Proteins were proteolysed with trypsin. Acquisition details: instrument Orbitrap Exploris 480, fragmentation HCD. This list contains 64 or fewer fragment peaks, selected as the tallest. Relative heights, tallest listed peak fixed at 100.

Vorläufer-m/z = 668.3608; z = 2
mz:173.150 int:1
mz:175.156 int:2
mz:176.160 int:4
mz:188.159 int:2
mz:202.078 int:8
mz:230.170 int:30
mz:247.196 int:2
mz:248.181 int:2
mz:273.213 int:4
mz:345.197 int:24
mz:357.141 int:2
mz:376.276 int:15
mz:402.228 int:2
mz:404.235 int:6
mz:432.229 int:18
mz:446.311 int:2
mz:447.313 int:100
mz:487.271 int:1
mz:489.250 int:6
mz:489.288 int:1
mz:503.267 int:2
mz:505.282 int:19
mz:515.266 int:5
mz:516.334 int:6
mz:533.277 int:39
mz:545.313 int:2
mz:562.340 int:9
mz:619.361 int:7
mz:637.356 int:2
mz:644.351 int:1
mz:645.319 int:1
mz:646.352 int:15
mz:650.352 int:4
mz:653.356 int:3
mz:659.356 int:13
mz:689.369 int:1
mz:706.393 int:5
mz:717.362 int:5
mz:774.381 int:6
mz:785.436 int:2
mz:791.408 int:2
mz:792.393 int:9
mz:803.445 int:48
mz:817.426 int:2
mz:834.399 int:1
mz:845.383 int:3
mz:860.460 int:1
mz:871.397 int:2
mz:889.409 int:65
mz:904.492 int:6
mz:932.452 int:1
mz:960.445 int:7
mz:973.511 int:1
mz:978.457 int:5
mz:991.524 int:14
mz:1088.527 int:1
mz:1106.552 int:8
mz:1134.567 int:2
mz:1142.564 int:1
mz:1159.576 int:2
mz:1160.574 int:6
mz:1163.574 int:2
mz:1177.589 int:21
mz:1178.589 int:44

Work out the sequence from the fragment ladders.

Precursor m/z = 668.3608, charge = 2+, neutral mass = 1334.707 Da.

Series: y; read from: C-terminus; start: water plus a proton (19.018):
y1 376.276: +357.258 = K(+229.16)
y2 447.313: +71.037 = A
y3 562.340: +115.027 = a gap consistent with D
y4 619.361: +57.021 = G
y5 706.393: +87.032 = S
y6 803.445: +97.052 = P
y7 904.492: +101.047 = T
y8 991.524: +87.032 = S
Intact peptide (MH+) less the final y ion: 344.19 = D with the terminal +229.16

Start at 1.007 (a proton) and follow the b series from the N-terminus:
b1 345.197: +344.190 = D with the terminal +229.16
b2 432.229: +87.032 = S
b3 533.277: +101.048 = T
b5 717.362: +184.085 = maybe P + S; order not shown
b6 774.381: +57.019 = G
b7 889.409: +115.028 = a gap consistent with D
b8 960.445: +71.036 = A
MH+ - H2O - last b ion: 357.26 = K(+229.16)

These singly charged ions give only part of the sequence: (tmt)-DSTPSG[115.028 Da]AK(tmt).

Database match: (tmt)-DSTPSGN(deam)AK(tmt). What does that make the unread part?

- N(deam): calculated 115.027, observed 115.028
The peptide's calculated mass is 1334.708 Da.

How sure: high, 99%
Fragment annotation:
y1+	376.276
y2+	447.313
y3+	562.340
y4+	619.361
y5+	706.393
y6+	803.445
y6++	402.228
y7+	904.492
y8+	991.524
b1+	345.197
b2+	432.229
b3+	533.277
b5+	717.362
b6+	774.381
b7+	889.409
b8+	960.445
y3-NH3+	545.313
y5-NH3+	689.369
y6-H2O+	785.436
y8-H2O+	973.511
b3-H2O+	515.266
b7-H2O+	871.397
a2+	404.235
a3+	505.282
a8+	932.452
parent-H2O++	659.356
internal PSGN(deam)	357.141
cleaved tag	230.170